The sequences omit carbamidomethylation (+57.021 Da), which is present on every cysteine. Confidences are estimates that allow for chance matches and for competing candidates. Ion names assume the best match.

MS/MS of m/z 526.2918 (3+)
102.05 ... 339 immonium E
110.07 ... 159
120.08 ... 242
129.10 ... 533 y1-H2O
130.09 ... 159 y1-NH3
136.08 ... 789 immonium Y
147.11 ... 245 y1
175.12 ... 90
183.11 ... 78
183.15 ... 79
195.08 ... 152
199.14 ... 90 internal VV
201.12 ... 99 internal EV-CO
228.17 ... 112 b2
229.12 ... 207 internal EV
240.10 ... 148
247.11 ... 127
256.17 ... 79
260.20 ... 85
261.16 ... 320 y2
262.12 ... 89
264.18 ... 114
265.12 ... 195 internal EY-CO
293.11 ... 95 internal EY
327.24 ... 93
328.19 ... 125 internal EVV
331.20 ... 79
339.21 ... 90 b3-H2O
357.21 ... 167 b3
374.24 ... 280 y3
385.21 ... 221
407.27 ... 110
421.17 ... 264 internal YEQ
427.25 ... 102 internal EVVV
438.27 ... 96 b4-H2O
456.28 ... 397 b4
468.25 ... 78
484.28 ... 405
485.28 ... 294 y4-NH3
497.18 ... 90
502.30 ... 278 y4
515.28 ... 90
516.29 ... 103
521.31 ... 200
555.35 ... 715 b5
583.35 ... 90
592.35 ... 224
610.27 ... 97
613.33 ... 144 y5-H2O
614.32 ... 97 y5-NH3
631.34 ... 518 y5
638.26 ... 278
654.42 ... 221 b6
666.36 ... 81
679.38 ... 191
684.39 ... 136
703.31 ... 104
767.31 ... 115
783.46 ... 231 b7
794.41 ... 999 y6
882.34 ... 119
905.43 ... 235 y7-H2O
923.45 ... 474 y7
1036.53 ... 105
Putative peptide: VKEVVVEYEQLNK
ID confidence: 0.99
Other contenders: nothing close
Precursor error: +1.7 ppm
Intensity explained: 67%
Cleavages seen: 11 of 12
Protein: Heat shock protein HSP90 (HSP90, A0A125YVB7)
Position in protein: 257-269
Taxon: Toxoplasma gondii
Measured neutral mass: 1575.854 Da
Order taken from the database: V1-K2

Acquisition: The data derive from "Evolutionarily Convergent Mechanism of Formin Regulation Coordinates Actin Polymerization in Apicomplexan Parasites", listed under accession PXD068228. Sample from Toxoplasma gondii ME49. Sample details: strain: ME49; extract: in-gel tryptic digest. For digestion, trypsin was used. The instrument used was Orbitrap Eclipse.